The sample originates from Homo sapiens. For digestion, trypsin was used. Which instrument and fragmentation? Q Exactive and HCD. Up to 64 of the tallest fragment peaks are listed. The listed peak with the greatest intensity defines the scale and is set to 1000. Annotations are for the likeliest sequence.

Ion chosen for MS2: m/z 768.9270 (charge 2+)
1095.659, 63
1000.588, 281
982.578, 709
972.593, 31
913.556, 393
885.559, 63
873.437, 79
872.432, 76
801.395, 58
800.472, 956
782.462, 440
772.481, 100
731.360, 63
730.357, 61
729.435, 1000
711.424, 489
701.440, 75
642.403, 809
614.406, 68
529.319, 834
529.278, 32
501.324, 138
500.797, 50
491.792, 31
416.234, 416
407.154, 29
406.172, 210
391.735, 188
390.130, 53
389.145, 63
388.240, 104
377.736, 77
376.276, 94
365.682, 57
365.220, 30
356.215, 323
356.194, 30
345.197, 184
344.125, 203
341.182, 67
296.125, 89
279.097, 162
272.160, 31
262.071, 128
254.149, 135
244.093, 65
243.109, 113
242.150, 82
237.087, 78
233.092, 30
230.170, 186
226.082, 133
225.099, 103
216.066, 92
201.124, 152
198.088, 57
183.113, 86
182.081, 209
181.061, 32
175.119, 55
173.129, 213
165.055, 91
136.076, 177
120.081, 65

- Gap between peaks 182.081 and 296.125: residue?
  A difference of 114.044 is observed; it matches asparagine (N), residue mass 114.043.

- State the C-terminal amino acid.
  Y, tyrosine.

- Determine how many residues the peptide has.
  Number of residues: 12.

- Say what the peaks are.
  182.081 -> y(1); 296.125 -> y(2); 345.197 -> b(1); 416.234 -> b(2); 529.319 -> b(3); 642.403 -> b(4); 729.435 -> b(5); 800.472 -> b(6); 913.556 -> b(7); 1000.588 -> b(8); 279.097 -> y(2)-NH3; 406.172 -> y(3)-H2O; 407.154 -> y(3)-NH3; 711.424 -> b(5)-H2O; 782.462 -> b(6)-H2O; 982.578 -> b(8)-H2O; 1095.659 -> b(9)-H2O; 388.240 -> a(2); 501.324 -> a(3); 614.406 -> a(4); 701.440 -> a(5); 772.481 -> a(6); 885.559 -> a(7); 972.593 -> a(8); 173.129 -> internal-LS-CO; 183.113 -> internal-LS-H2O; 201.124 -> internal-LS; 242.150 -> internal-IQ; 243.109 -> internal-QN; 254.149 -> internal-LSA-H2O; 272.160 -> internal-LSA; 356.194 -> internal-IQN; 136.076 -> immonium Y; 230.170 -> tag ion

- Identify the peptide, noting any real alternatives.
  (tmt)-DALLSALSIQNY - firm, 99%

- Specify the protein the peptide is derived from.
  Spectrin beta chain, non-erythrocytic 1 (SPTBN1, Q01082), residues 949 to 960.

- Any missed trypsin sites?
  None present.

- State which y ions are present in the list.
  y1 and y2.